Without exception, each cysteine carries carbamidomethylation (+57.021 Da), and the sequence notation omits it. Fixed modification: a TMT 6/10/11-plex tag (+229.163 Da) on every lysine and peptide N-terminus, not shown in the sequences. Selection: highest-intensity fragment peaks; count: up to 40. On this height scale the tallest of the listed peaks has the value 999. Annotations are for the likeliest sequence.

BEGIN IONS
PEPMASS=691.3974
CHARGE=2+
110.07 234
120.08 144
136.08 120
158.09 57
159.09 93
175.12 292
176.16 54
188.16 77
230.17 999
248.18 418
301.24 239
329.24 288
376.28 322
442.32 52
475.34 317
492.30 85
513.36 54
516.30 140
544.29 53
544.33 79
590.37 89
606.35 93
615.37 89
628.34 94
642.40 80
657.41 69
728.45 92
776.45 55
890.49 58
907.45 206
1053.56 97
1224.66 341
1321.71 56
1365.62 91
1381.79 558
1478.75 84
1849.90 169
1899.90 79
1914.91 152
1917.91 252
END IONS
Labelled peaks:
Imm-Y	136.08
Imm-W	159.09
cleaved tag	230.17
a1	301.24
b1	329.24
y1	376.28
y2	475.34
b2	492.30
y3	590.37
b3	606.35
y4	776.45
y5	890.49
b5	907.45
y6	1053.56
p	1381.79
Candidates:
  VYNWDVK 0.99
Modified residues: only the fixed ones; Monoisotopic mass: 1380.7807 Da; Bonds covered: 6 of 6; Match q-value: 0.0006; Organism: Homo sapiens; Observed mass: 1380.780 Da; Stretches of unproven order: none

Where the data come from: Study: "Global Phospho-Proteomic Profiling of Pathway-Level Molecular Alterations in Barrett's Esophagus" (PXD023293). The material is from Homo sapiens. Sample details: material: esophageal biopsy; multiplexed: Barrett's esophagus, paired adjacent normal and non-Barrett's control biopsies. Peptides were generated by digestion with trypsin. Acquired on Q Exactive HF-X. Charge deconvolution was applied to those fragments whose charge was readable.